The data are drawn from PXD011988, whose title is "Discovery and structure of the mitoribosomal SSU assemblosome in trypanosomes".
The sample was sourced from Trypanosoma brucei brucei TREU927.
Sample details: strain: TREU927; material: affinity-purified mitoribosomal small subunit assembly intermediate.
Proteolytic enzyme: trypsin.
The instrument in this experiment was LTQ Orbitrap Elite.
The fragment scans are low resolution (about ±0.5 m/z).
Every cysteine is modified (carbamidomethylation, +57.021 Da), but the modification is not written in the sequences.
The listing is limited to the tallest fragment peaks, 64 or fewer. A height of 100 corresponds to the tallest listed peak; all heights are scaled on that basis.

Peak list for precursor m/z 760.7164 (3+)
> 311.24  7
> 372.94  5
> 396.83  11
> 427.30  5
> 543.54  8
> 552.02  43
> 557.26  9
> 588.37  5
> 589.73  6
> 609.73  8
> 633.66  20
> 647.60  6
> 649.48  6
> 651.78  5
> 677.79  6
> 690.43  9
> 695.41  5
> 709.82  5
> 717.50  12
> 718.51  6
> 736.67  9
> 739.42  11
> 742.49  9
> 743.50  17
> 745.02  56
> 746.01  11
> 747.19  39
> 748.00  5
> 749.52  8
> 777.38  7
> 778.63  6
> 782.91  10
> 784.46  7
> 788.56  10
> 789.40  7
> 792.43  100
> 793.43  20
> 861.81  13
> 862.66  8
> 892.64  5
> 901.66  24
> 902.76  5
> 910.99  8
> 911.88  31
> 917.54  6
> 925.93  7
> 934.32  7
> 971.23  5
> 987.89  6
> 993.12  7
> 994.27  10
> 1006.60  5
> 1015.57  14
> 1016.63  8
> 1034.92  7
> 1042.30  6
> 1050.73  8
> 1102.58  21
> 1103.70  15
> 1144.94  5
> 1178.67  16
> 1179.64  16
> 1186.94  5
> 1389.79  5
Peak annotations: y6 = 792.43; y6 2+ = 396.83; y9 +PNV = 1102.58; y9 2+ = 552.02; y10 2+ +Y = 633.66; y11 2+ +N = 690.43; y12 2+ +L = 747.19; b5 = 557.26; b6 +C = 717.50; b7 +A = 788.56; b8 +L = 901.66; b9 +N = 1015.57; b10 +Y = 1178.67; b12 +PN = 1389.79; b13 2+ +V = 745.02; b14-H2O 2+ = 784.46; b6 isotope = 718.51; b8 isotope = 902.76; b9 isotope = 1016.63; y9 isotope = 1103.70
Interpretation: LMQLACALNYPNVPELFMR, secure
Formula: C102H162N26O27S3 | Explained intensity: 54% | Backbone bonds with an ion: 8 of 18 | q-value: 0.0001 | Source protein: Uncharacterized protein (Tb10.70.5900, Q38C50) | Location: 334-352 | Measured neutral mass: 2279.127 Da | Residues whose order the peaks leave open: L1-A5, P11-N12, P14-R19